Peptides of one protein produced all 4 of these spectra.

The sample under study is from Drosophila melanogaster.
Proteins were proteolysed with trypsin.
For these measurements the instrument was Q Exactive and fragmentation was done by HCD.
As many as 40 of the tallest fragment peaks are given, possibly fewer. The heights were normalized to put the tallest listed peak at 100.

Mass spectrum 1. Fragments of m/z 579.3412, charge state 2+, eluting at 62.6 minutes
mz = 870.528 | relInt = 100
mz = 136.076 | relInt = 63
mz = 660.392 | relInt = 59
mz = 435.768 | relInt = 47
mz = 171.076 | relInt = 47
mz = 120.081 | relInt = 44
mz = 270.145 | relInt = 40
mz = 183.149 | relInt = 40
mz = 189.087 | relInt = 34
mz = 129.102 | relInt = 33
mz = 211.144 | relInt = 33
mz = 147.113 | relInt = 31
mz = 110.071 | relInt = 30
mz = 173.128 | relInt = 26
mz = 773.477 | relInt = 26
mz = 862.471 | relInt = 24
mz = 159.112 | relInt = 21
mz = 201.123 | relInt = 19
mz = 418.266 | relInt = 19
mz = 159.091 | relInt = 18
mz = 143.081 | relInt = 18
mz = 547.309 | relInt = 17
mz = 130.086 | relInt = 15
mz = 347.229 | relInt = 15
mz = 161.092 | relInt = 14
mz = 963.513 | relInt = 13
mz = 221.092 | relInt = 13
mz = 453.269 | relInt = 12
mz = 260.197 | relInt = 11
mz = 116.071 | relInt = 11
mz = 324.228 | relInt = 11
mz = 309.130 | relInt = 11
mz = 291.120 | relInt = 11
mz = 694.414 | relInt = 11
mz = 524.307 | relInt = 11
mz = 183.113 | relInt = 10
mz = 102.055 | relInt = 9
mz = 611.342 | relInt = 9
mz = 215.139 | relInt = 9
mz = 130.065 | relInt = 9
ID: STVPLLEASLK
Reliability: near certain, 99%
Assignments:
m/z 147.11: y(1)
m/z 260.20: y(2)
m/z 347.23: y(3)
m/z 418.27: y(4)
m/z 547.31: y(5)
m/z 660.39: y(6)
m/z 773.48: y(7)
m/z 870.53: y(8)
m/z 435.77: y(8)++
m/z 189.09: b(2)
m/z 129.10: y(1)-H2O
m/z 130.09: y(1)-NH3
m/z 171.08: b(2)-H2O
m/z 270.15: b(3)-H2O
m/z 161.09: a(2)
m/z 173.13: TV-CO internal
m/z 183.11: TV-H2O internal
m/z 183.15: PL-CO internal
m/z 201.12: TV internal
m/z 211.14: PL internal
m/z 324.23: PLL internal
m/z 453.27: PLLE internal
m/z 524.31: PLLEA internal
m/z 611.34: PLLEAS internal
m/z 102.06: E immonium

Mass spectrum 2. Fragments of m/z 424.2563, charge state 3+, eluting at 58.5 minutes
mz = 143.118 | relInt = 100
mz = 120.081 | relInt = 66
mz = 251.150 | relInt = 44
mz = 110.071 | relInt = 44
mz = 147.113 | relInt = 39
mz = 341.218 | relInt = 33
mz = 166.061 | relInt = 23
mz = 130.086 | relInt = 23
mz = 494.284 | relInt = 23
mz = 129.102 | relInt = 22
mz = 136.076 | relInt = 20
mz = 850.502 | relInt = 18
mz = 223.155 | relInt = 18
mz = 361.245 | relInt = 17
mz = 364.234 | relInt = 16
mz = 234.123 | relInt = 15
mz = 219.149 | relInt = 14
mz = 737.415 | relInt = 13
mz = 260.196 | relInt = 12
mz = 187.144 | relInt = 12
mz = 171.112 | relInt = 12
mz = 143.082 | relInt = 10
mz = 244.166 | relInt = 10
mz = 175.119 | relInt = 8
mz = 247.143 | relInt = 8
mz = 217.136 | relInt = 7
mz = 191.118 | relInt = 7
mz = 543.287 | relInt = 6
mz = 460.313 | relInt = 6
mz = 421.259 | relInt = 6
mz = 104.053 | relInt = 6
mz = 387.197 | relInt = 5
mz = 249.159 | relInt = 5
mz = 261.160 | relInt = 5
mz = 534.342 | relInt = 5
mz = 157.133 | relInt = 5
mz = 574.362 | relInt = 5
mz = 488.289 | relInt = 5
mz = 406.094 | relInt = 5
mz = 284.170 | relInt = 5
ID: GIIHLYNVTLK
Reliability: near certain, 99%
Assignments:
m/z 147.11: y(1)
m/z 260.20: y(2)
m/z 361.25: y(3)
m/z 460.31: y(4)
m/z 737.42: y(6)
m/z 850.50: y(7)
m/z 494.28: y(8)++
m/z 171.11: b(2)
m/z 421.26: b(4)
m/z 534.34: b(5)
m/z 129.10: y(1)-H2O
m/z 130.09: y(1)-NH3
m/z 143.12: a(2)
m/z 223.16: IH-CO internal
m/z 251.15: IH internal
m/z 364.23: IIH internal
m/z 110.07: H immonium
m/z 136.08: Y immonium

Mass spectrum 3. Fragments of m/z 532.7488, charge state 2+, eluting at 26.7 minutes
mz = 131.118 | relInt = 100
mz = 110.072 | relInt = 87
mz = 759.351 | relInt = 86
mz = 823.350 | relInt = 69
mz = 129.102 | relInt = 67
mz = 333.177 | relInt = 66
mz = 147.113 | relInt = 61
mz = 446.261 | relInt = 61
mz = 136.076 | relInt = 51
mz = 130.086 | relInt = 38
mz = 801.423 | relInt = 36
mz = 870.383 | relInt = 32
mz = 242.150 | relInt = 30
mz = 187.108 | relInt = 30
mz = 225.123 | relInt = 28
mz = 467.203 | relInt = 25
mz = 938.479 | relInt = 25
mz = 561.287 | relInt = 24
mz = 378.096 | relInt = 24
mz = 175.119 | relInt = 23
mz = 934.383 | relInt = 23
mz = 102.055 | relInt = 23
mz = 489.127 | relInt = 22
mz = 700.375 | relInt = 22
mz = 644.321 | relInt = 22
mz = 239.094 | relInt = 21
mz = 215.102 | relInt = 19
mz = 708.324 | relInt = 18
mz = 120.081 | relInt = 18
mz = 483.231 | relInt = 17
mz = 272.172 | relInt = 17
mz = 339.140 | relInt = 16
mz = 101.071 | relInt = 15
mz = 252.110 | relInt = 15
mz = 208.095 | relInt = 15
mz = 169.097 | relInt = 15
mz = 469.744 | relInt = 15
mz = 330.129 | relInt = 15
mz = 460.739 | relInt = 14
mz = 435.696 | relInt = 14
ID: LQDM[+15.9949]DLGEK
Reliability: near certain, 99%
Assignments:
m/z 147.11: y(1)
m/z 333.18: y(3)
m/z 446.26: y(4)
m/z 561.29: y(5)
m/z 708.32: y(6)
m/z 823.35: y(7)
m/z 242.15: b(2)
m/z 129.10: y(1)-H2O
m/z 130.09: y(1)-NH3
m/z 644.32: y(6)-CH4SO
m/z 759.35: y(7)-CH4SO
m/z 934.38: y(8)-NH3
m/z 467.20: y(8)-H2O++
m/z 225.12: b(2)-NH3
m/z 378.10: DM[+15.9949]D internal
m/z 101.07: Q immonium
m/z 102.06: E immonium

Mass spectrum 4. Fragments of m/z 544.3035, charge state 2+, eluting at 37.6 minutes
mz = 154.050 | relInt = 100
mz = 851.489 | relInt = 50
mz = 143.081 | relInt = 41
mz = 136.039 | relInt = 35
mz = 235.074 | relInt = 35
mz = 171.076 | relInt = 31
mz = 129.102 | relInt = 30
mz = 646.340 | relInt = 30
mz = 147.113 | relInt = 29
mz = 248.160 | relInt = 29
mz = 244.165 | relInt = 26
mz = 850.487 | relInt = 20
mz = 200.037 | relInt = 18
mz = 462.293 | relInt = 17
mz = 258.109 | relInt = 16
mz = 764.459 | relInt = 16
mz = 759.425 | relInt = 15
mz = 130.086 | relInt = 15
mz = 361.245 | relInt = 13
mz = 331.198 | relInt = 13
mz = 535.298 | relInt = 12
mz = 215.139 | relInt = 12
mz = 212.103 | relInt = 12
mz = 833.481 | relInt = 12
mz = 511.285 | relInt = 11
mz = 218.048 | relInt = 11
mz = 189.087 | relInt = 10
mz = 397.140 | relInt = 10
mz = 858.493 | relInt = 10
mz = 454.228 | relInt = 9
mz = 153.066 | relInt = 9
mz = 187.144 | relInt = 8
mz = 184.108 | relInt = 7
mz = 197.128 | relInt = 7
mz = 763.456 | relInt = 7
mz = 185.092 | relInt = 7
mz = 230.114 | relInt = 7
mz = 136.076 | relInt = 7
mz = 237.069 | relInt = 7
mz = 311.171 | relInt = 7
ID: QTVISVESPK
Reliability: near certain, 99%
Assignments:
m/z 147.11: y(1)
m/z 244.17: y(2)
m/z 331.20: y(3)
m/z 646.34: y(6)
m/z 759.43: y(7)
m/z 858.49: y(8)
m/z 230.11: b(2)
m/z 129.10: y(1)-H2O
m/z 130.09: y(1)-NH3
m/z 212.10: b(2)-H2O
m/z 311.17: b(3)-H2O
m/z 511.29: b(5)-H2O
m/z 535.30: precursor-H2O++

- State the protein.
  Nucleoporin Nup37 (Nup37, Q9VBU8).

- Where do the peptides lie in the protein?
  LQDMDLGEK (59-67), GIIHLYNVTLK (185-195), QTVISVESPK (196-205), STVPLLEASLK (280-290).

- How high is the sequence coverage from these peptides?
  Together they cover 41 out of 320 residues (13%).